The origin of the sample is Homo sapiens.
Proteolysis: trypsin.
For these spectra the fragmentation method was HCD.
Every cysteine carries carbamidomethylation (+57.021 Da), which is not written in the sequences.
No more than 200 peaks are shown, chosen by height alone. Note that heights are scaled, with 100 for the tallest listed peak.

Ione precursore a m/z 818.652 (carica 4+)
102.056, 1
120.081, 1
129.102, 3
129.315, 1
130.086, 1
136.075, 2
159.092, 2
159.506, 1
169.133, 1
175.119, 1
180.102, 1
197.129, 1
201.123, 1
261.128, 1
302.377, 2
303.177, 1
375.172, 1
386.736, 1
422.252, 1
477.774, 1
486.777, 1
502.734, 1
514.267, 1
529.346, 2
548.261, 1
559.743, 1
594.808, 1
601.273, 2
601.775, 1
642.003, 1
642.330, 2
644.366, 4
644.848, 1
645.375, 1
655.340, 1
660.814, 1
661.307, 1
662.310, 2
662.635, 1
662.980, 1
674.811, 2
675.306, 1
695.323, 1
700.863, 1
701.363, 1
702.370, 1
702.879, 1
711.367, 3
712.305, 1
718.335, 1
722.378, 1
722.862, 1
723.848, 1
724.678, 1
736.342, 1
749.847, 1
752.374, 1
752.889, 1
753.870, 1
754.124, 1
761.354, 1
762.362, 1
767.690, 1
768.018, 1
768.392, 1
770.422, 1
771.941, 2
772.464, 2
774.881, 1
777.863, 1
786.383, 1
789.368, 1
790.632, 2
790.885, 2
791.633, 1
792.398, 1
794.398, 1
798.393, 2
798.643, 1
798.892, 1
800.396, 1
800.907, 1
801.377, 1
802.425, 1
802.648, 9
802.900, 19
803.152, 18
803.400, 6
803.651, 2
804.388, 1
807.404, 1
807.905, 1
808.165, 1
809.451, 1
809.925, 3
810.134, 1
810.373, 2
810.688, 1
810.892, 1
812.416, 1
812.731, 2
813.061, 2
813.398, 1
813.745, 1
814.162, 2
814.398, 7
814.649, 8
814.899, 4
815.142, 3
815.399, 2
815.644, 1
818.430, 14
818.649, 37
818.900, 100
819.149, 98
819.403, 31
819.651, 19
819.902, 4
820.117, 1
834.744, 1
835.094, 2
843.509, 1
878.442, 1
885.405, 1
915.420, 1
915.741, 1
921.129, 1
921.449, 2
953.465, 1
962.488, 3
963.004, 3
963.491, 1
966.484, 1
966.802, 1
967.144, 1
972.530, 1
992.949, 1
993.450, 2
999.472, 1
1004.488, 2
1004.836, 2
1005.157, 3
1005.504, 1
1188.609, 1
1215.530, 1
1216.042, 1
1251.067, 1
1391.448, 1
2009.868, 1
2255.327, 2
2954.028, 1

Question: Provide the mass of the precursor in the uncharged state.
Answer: 3270.579 Da, calculated as (m/z − 1.00728) × 4.

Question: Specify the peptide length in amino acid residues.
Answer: Residues: 27.

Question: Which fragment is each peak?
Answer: 175.12 [y1 +R] | 303.18 [y2 +Q] | 529.35 [y4 +LI] | 644.37 [y5 +D] | 772.46 [y6 +K] | 386.74 [y6²⁺] | 843.51 [y7 +A] | 422.25 [y7²⁺] | 972.53 [y8 +E] | 486.78 [y8²⁺] | 1188.61 [y10 +SE] | 594.81 [y10²⁺] | 752.37 [y13²⁺ +TDV] | 962.49 [y17²⁺] | 642.00 [y17³⁺] | 834.74 [y21³⁺] | 966.48 [y24³⁺ +HEE] | 1004.49 [y25³⁺ +N] | 261.13 [b2 +IM[+15.9949]] | 375.17 [b3 +N] | 601.27 [b9²⁺] | 674.81 [b10²⁺ +F] | 992.95 [b16²⁺] | 662.31 [b16³⁺] | 695.32 [b17³⁺ +V] | 810.37 [b20³⁺ +SEE] | 477.77 [y8-H2O²⁺] | 197.13 [b2-CH4SO] | 802.65 [parent-CH4SO⁴⁺] | 814.16 [parent-H2O⁴⁺] | 814.40 [parent-NH3⁴⁺] | 818.65 [parent⁴⁺] | 102.06 [immonium E] | 120.08 [immonium F] | 601.78 [b9²⁺ 13C] | 802.90 [parent-CH4SO⁴⁺ 13C] | 803.15 [parent-CH4SO⁴⁺ 13C2] | 803.40 [parent-CH4SO⁴⁺ 13C3] | 814.65 [parent-NH3⁴⁺ 13C] | 814.90 [parent-NH3⁴⁺ 13C2] | 818.90 [parent⁴⁺ 13C] | 819.15 [parent⁴⁺ 13C2] | 819.40 [parent⁴⁺ 13C3] | 993.45 [b16²⁺ 13C]

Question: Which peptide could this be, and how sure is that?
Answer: IM[+15.9949]NHEERFQFPSHVTDVSEEAKDLIQR - 99%